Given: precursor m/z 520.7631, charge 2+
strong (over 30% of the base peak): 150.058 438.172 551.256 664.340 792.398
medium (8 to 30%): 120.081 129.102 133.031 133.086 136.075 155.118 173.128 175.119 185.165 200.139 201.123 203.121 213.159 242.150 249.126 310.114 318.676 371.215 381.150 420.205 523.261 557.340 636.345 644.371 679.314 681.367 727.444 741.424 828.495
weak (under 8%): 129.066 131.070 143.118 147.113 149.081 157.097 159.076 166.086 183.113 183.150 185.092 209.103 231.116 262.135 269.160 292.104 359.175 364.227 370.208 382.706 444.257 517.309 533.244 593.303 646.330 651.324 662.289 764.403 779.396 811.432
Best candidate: GDHAGIIQVM (almost certain, 99%)
Precursor error: -0.4 ppm; Backbone bonds with an ion: 7 of 9; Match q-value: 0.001; Peptide ends: one end was not made by the enzyme; Stretches of unproven order: G1-H3
Fragment ions:
  129.066 internal AG
  150.058 y1
  209.103 internal HA
  231.116 y2-H2O
  242.150 internal IQ
  249.126 y2
  292.104 b3-H2O
  310.114 b3
  359.175 y3-H2O
  381.150 b4
  438.172 b5
  523.261 a6
  533.244 b6-H2O
  551.256 b6
  636.345 a7
  646.330 b7-H2O
  664.340 b7
  764.403 a8
  792.398 b8

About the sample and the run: The biological source of the sample is Marchantia polymorpha. The peptides come from proteins digested with trypsin. Fragmentation was carried out by HCD, with Orbitrap Exploris 480 as the instrument.